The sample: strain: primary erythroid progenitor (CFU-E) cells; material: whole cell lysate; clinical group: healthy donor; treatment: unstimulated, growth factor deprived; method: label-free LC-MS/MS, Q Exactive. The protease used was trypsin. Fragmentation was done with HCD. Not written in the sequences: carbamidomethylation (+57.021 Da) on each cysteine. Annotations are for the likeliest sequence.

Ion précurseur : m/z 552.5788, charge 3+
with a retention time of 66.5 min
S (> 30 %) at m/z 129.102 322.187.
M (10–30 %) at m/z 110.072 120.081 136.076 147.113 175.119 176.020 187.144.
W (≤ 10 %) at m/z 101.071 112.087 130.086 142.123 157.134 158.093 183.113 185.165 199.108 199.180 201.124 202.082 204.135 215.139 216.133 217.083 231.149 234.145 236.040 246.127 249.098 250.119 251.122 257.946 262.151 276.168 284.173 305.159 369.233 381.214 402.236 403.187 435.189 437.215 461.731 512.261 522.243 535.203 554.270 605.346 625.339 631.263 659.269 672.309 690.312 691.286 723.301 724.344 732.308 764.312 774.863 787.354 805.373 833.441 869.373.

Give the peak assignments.
y1	147.113
y2	234.145
y3	381.214
y7	869.373
y7 2+	435.189
y12 2+	764.312
b2	276.168
b4	522.243
b6	787.354
y1-H2O	129.102
y1-NH3	130.086
y2-H2O	216.133
y7-CH4SO	805.373
y7-CH4SO 2+	403.187
immonium Q	101.071
immonium H	110.072
immonium F	120.081

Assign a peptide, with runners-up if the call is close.
KFMDQHPEM(ox)DFSK
Confidence: 99%

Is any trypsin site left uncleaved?
Number missed: 1, directly after K1.

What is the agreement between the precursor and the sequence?
m/z calculated: 552.5779. Resulting error: +1.6 ppm.

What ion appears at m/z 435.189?
mz=435.189; ion=y7 2+; description=the last 7 residues (PEMDFSK), charge 2+

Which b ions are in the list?
b2, b4 and b6.